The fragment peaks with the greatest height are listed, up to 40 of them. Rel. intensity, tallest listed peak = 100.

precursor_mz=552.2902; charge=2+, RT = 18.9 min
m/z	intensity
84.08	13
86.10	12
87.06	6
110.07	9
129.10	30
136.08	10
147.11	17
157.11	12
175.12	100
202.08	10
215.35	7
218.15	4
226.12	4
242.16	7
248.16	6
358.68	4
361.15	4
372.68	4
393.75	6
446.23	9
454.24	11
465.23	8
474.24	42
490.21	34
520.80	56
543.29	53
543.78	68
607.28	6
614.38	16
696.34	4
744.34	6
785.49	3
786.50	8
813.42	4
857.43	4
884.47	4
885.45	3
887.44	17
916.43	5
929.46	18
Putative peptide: RSMDVPSRR [fairly confident, 85%]
Modifications: none
Elemental formula: C43H78N18O14S
Intensity explained: 54%
Bond coverage: 3 of 8
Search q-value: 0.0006
Protein: U2 snRNP-associated SURP motif-containing protein (U2surp, Q6NV83)
Residues: 243-251
Measured neutral mass: 1102.566 Da
Explained peaks: 157.11 -> y1-H2O, 175.12 -> y1, 465.23 -> b8++, 474.24 -> y8++, 490.21 -> b4, 543.29 -> precursor-H2O++, 543.78 -> precursor-NH3++, 614.38 -> y5, 929.46 -> b8

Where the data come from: Source species: Mus musculus. Conditions of this sample: material: nuclear extract; extract: GFP-trap immunoprecipitate. The digesting enzyme was trypsin. Which instrument and fragmentation? Q Exactive HF-X and HCD.